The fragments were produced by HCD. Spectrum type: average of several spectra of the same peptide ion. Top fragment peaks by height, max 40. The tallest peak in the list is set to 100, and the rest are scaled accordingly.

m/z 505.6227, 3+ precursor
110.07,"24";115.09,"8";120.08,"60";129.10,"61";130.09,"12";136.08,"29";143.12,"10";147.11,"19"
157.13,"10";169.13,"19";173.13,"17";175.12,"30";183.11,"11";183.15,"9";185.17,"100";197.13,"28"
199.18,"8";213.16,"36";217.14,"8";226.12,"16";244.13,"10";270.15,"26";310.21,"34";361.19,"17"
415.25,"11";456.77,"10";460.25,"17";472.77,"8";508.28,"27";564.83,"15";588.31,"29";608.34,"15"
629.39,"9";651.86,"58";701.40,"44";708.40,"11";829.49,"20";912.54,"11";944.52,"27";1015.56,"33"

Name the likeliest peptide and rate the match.
VLSSIADKLQVGER [99%]

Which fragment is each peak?
175.12 is y1 | 185.17 is a2 | 213.16 is b2 | 244.13 is internal DK | 361.19 is y3 | 415.25 is y7++ | 460.25 is y4 | 472.77 is y8++ | 508.28 is y9++ | 564.83 is y10++ | 588.31 is y5 | 608.34 is y11++ | 651.86 is y12++ | 701.40 is y6 | 708.40 is y13++ | 829.49 is y7 | 944.52 is y8 | 1015.56 is y9